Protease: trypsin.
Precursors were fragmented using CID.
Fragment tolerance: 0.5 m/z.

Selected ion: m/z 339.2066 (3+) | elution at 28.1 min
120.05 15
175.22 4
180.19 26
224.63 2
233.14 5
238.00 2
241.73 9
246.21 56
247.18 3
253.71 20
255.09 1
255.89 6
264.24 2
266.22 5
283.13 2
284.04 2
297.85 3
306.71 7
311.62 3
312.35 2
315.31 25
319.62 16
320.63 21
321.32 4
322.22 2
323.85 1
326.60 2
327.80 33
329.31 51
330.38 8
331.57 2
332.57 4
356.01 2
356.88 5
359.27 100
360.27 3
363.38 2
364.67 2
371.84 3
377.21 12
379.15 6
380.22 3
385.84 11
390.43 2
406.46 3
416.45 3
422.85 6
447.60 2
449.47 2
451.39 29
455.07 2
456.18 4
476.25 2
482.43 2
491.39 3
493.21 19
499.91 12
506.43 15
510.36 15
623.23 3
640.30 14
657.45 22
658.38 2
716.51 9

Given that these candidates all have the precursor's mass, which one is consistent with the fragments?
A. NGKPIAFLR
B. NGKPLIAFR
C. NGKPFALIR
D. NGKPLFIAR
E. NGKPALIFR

Best fit: D
Match counts for b and y ions: 9 for A, 11 for B, 5 for C, 14 for D and 5 for E.

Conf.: high, 99%
Peak identities:
- 120.05: imm F
- 175.22: y1
- 180.19: y3++
- 246.21: y2
- 253.71: y4++
- 255.89: b5++
- 329.31: b6++
- 359.27: y3
- 360.27: y3 13C
- 385.84: b7++
- 422.85: y7++
- 451.39: y8++
- 506.43: y4
- 510.36: b5
- 657.45: b6
- 658.38: b6 13C
- 716.51: y6